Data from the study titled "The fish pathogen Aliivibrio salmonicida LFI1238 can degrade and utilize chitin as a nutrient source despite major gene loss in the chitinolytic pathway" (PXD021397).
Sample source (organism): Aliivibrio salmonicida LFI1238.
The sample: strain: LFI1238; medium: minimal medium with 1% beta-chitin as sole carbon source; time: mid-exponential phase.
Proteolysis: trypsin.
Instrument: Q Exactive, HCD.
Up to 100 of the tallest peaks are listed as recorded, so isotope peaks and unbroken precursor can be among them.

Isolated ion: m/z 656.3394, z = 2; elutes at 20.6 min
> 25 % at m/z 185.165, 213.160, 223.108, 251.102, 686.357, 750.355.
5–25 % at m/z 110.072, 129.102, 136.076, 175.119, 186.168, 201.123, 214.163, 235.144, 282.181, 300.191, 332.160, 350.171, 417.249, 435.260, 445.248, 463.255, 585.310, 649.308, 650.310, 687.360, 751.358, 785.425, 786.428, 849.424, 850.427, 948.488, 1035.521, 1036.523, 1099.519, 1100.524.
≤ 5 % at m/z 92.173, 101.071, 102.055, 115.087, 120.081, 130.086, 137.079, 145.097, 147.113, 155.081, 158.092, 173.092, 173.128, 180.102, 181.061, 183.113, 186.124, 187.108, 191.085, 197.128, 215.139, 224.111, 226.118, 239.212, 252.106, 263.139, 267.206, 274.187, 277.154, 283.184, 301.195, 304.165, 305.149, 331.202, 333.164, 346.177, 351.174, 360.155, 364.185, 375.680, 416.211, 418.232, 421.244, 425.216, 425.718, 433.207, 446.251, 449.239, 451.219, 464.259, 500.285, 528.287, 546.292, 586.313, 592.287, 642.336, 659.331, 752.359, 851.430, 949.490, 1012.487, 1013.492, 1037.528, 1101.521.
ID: LVSYVTGM[+15.9949]GNVR
Estimated confidence: firm
Not ruled out: n/a
Modifications: oxidation on M8 | Calculated monoisotopic mass: 1310.6653 Da | Share of listed intensity explained: 90% | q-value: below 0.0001 | Measured neutral mass: 1310.664 Da | Residues the ladder does not order: L1-V2, G9-N10
Labelled peaks: 185.165 a2, 213.160 b2, 750.355 y7, 686.357 y7-CH4SO, 223.108 internal SY-CO, 251.102 internal SY, 1035.521 y10-CH4SO, 136.076 imm Y, 649.308 y6, 785.425 y8-CH4SO, 282.181 b3-H2O, 300.191 b3, 849.424 y8, 585.310 y6-CH4SO, 350.171 internal VSY, 175.119 y1, 751.358 y7 isotope, 1099.519 y10, 445.248 y4, 687.360 y7-CH4SO isotope, 1036.523 y10-CH4SO isotope, 186.168 a2 isotope, 332.160 internal VSY-H2O, 786.428 y8-CH4SO isotope, 1100.524 y10 isotope, 201.123 internal VT, 235.144 internal YV-CO, 850.427 y8 isotope, 650.310 y6 isotope, 948.488 y9-CH4SO, 214.163 b2 isotope, 463.255 b4, 435.260 a4, 1012.487 y9, 187.108 internal VS, 586.313 y6-CH4SO isotope, 224.111 internal SY-CO isotope, 252.106 internal SY isotope, 173.128 internal VT-CO, 592.287 y5, 283.184 b3-H2O isotope, 263.139 internal YV, 274.187 y2, 949.490 y9-CH4SO isotope, 446.251 y4 isotope, 528.287 y5-CH4SO, 351.174 internal VSY isotope, 183.113 internal VT-H2O, 416.211 y8-H2O++, 158.092 y1-NH3, 1037.528 y10-CH4SO 2nd isotope, 375.680 y7++, 1013.492 y9 isotope, 752.359 y7 2nd isotope, 301.195 b3 isotope, 425.216 y8++, 364.185 internal YVT, 137.079 imm Y isotope, 451.219 internal SYVT, 449.239 internal VSYV, 346.177 internal YVT-H2O, 333.164 internal VSY-H2O isotope, 464.259 b4 isotope, 1101.521 y10 2nd isotope, 425.718 y8++ isotope, 851.430 y8 2nd isotope